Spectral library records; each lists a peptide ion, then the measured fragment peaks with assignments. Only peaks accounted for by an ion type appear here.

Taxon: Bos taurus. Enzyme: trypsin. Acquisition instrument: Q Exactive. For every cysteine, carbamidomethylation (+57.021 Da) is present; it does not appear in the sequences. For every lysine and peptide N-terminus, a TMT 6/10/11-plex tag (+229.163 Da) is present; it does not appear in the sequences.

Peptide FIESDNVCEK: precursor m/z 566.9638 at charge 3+
102.055 134 imm E
120.081 136 imm F
133.043 169 imm C(cam)
230.170 999 intact tag
312.156 126 internal IES-H2O
330.165 137 internal IES
333.179 50 y3(2+)
349.244 62 a1
376.276 612 y1
377.238 219 b1
462.330 37 a2
487.309 112 y2-H2O
490.322 257 b2
505.318 511 y2
619.363 252 b3
665.349 500 y3
688.384 37 b4-H2O
706.396 71 b4
821.423 397 b5
907.472 57 a6
935.466 284 b6
ID confidence: 0.99

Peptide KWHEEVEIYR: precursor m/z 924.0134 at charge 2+
136.076 71 imm Y
175.119 335 y1
230.170 999 intact tag
321.156 55 y2-NH3
338.182 52 y2
451.265 156 y3
559.434 73 a1
584.828 162 b5(2+)
587.428 164 b1
634.364 92 b6(2+)
679.375 108 y5
698.884 249 b7(2+)
755.429 91 b8(2+)
773.511 44 b2
808.420 86 y6
920.442 41 y7-NH3
937.465 50 y7
1039.617 65 b4
1074.522 88 y8
1168.658 60 b5
1260.605 119 y9
1396.761 62 b7
ID confidence: 0.99

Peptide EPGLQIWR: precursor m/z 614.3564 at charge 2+
101.071 151 imm Q
112.087 74 imm R-NH3
155.082 139 internal PG
158.093 147 y1-NH3
159.092 597 imm W
175.119 667 y1
214.154 48 internal LQ-CO
230.170 999 intact tag
242.150 82 internal LQ
268.166 120 internal PGL
300.172 35 internal IW
331.218 571 a1
344.172 241 y2-NH3
358.211 33 y5(2+)
359.212 805 b1
361.197 101 y2
396.224 373 internal PGLQ
474.283 55 y3
509.308 140 internal PGLQI
513.284 219 b3
598.379 106 a4
602.338 38 y4
605.350 41 prec-H2O(2+)
626.371 293 b4
726.437 84 a5
754.429 482 b5
772.447 77 y6
852.470 112 y7-NH3
867.515 196 b6
869.499 965 y7
ID confidence: 0.99

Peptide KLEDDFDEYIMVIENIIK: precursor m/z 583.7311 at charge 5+
102.055 94 imm E
104.053 226 imm M
120.081 294 imm F
136.076 780 imm Y
185.165 74 internal VI-CO
200.139 43 internal NI-CO
203.121 104 internal MV-CO
213.159 39 internal VI
215.139 36 internal LE-CO
217.138 38 internal IM-CO
226.083 44 internal EN-H2O
228.134 35 internal NI
230.170 224 intact tag
231.116 112 internal MV
243.134 78 internal LE
244.092 59 internal EN
245.132 54 internal IM
245.182 29 y2(2+)
344.201 54 internal IMV
357.176 119 internal IEN
376.275 999 y1
415.282 58 b3(2+)
472.795 141 b4(2+)
489.359 862 y2
530.309 404 b5(2+)
602.443 67 y3
603.838 74 b6(2+)
661.354 562 b7(2+)
716.485 70 y4
725.876 739 b8(2+)
807.407 450 b9(2+)
845.532 74 y5
863.949 299 b10(2+)
929.469 107 b11(2+)
978.997 37 b12(2+)
ID confidence: 0.90